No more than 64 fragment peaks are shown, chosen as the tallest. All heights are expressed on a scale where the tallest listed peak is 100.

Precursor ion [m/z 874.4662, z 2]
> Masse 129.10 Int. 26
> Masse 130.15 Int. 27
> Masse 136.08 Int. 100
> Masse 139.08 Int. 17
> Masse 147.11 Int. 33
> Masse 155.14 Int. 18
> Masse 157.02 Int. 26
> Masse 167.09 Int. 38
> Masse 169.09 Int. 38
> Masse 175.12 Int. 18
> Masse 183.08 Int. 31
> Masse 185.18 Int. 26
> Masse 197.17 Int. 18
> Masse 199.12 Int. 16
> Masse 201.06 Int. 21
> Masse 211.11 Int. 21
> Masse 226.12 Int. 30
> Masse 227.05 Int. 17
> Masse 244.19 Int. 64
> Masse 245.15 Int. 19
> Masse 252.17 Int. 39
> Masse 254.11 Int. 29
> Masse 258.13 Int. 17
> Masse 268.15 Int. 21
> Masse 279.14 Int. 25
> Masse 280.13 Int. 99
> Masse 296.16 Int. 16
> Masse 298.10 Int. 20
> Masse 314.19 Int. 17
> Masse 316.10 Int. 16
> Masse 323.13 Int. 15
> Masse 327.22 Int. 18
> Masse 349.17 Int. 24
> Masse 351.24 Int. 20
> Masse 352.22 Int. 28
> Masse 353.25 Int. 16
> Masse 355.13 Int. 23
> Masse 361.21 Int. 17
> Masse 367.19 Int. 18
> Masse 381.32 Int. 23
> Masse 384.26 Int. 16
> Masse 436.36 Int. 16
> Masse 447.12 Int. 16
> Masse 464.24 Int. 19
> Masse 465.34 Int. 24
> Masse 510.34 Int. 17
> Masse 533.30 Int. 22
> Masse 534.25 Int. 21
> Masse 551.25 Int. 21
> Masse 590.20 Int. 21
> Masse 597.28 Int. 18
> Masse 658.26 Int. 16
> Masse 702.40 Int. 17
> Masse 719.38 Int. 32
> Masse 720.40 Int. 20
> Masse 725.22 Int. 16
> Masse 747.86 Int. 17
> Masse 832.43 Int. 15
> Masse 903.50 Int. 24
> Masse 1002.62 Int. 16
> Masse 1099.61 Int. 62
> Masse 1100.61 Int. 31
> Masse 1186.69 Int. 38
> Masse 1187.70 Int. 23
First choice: ALS[Phospho]PLSPVAIEQTTLK - 98%
Theoretical neutral mass: 1746.9169 Da | Error: +0.6 ppm | Share of listed intensity explained: 31% | From protein: Zinc finger protein 521 (Znf521, Q6KAS7) | Position in protein: 603-618 | Order not shown by the fragments: A1-L2, P4-L5, E11-T13, T14-L15
Peaks accounted for: y10 = 1099.61, b2-H2O = 167.09, y11 = 1186.69, y1 = 147.11, y6 = 719.38, y10 isotope = 1100.61, b3-H3PO4 = 254.11, b3 = 352.22, y1-H2O = 129.10, b2 = 185.18, y8 = 903.50, y11 isotope = 1187.70, b6-H3PO4 = 551.25, b4-H3PO4 = 351.24, b5-H3PO4 = 464.24, y3 = 361.21, y6-NH3 = 702.40, y9 = 1002.62, y7 = 832.43

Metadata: Sampled organism(s): Mus musculus. Measured on Orbitrap Fusion Lumos. Fragment masses are of low resolution, good to about 0.5 m/z.